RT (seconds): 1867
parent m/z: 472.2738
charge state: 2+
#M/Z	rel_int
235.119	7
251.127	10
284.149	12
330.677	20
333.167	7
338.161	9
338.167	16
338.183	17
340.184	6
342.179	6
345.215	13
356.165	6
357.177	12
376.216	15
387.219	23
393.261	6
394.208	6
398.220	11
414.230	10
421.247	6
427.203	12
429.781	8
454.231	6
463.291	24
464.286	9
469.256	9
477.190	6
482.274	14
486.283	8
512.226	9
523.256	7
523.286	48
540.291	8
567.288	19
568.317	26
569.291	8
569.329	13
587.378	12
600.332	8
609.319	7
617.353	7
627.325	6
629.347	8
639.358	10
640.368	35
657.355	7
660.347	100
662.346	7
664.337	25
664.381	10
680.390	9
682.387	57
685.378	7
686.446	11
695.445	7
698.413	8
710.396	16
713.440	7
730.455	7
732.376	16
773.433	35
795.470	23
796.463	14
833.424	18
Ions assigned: y4 (376.216); y5 (523.286); y6 (660.347); y6(2+) (330.677); y7 (773.433); y7(2+) (387.219); b5 (568.317); b6 (639.358); b7 (710.396); int IHF (398.220); int IHFA (469.256)
Proposed peptide: GIIHFAASK, probability 99%
Formula: C44H70N12O11
Calculated mass: 942.5287 Da
Mass error: +4.6 ppm
Bond coverage: 6 of 8
From protein: UDP-glucose 4-epimerase (galE, A0A5C6KWG7)
Taxon: Phocaeicola dorei

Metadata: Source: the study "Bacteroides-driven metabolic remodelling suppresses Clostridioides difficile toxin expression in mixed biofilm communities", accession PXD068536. Origin (species): Phocaeicola dorei CL02T00C15. The sample: strain: CL02T00C15; medium: SAB+ broth. For digestion, trypsin was used. Instrument used: timsTOF Pro.